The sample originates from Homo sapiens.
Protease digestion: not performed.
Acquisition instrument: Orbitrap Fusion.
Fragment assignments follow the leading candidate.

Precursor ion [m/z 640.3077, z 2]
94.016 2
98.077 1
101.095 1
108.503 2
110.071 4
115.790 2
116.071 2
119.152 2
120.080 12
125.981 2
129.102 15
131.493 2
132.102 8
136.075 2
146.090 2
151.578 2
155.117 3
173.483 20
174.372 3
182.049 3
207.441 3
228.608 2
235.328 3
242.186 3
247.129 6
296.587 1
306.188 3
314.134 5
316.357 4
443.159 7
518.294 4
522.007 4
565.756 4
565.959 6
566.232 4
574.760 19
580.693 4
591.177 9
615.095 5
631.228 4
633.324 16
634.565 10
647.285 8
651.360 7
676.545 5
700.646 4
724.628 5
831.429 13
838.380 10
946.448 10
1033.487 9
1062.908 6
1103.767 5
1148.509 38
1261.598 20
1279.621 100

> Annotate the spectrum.
1148.51 → b10
574.76 → b10++
633.32 → b5
831.43 → b7
120.08 → immonium F
946.45 → b8
1033.49 → b9
132.10 → y1
647.29 → y6
247.13 → y2
314.13 → int. DPT
518.29 → b4
565.76 → b10-H2O++
242.19 → b2

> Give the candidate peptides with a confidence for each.
KIFEDPTDSDL (prob. 0.99)

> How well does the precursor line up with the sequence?
Computed m/z 640.3063, giving +2.3 ppm error.

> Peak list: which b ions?
b2, b4, b5, b7, b8, b9 and b10.